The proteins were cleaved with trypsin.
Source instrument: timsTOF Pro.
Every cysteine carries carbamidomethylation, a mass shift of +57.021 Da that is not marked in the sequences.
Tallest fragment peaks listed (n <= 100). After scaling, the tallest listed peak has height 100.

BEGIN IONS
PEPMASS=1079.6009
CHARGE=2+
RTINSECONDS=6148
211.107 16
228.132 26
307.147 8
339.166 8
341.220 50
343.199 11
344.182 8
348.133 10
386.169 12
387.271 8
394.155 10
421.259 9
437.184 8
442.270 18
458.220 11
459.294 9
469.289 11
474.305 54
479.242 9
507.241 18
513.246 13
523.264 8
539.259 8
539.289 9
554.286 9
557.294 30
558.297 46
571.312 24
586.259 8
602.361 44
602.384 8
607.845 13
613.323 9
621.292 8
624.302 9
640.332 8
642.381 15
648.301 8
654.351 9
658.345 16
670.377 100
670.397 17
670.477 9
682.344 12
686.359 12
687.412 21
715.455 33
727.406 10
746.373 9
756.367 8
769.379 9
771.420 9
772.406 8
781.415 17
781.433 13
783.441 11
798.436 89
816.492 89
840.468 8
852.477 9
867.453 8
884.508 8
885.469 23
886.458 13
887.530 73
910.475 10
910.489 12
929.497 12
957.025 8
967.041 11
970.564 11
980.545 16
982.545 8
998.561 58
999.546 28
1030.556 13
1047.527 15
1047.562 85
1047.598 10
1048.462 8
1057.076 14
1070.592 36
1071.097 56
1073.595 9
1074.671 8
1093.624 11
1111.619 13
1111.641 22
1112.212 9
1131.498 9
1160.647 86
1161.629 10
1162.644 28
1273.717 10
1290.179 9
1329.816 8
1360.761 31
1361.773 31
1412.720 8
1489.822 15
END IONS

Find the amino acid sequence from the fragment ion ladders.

The precursor has m/z 1079.6009 and charge 2+, which gives a neutral mass of 2157.187 Da.

For the y series, read from the C-terminus and start from water plus a proton (19.018):
y ion 387.271: +368.253 = a gap of unknown composition
y ion 474.305: +87.034 = S
y ion 602.361: +128.056 = Q
y ion 715.455: +113.094 = L/I
y ion 816.492: +101.037 = T
y ion 887.530: +71.038 = A
y ion 1047.562: +160.032 = C(+57.02)
y ion 1160.647: +113.085 = L/I
y ion 1273.717: +113.070 = L/I
y ion 1360.761: +87.044 = S
The gap from the last y ion to the whole peptide (MH+) is 797.43, which corresponds to a gap of unknown composition

b series | from N-terminus | start H+ (1.007):
b2 228.132: +227.125 = possibly A + R, or L/I + N, or Q + V (order not shown)
b3 341.220: +113.088 = L/I
b4 442.270: +101.050 = T
b5 557.294: +115.024 = D
b6 670.377: +113.083 = L/I
b7 798.436: +128.059 = Q
b8 885.469: +87.033 = S
b9 998.561: +113.092 = L/I
b10 1111.641: +113.080 = L/I

What the steps support is <gap 227.125>LTDLQSLLCATLQS<gap 368.253>; they leave the rest open. Each L may be isoleucine.

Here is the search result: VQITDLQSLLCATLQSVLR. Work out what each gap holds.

The gap of 227.125 is VQ, calculated 227.127.
The gap of 368.253 is VLR, calculated 368.254.
Its calculated mass is 2157.183 Da, and the precursor gives 2157.187.

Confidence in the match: confident
Ion assignments:
211.107,b2-NH3
228.132,b2
341.220,b3
343.199,internal QIT
387.271,y3
442.270,b4
474.305,y4
539.289,b5-H2O
557.294,b5
602.361,y5
642.381,a6
670.377,b6
715.455,y6
781.415,b7-NH3
798.436,b7
816.492,y7
867.453,b8-H2O
885.469,b8
887.530,y8
957.025,y17-H2O^2
970.564,a9
980.545,b9-H2O
998.561,b9
1047.562,y9
1070.592,p-H2O^2
1071.097,p-NH3^2
1093.624,b10-H2O
1111.641,b10
1160.647,y10
1273.717,y11
1360.761,y12
1361.773,y12 isotope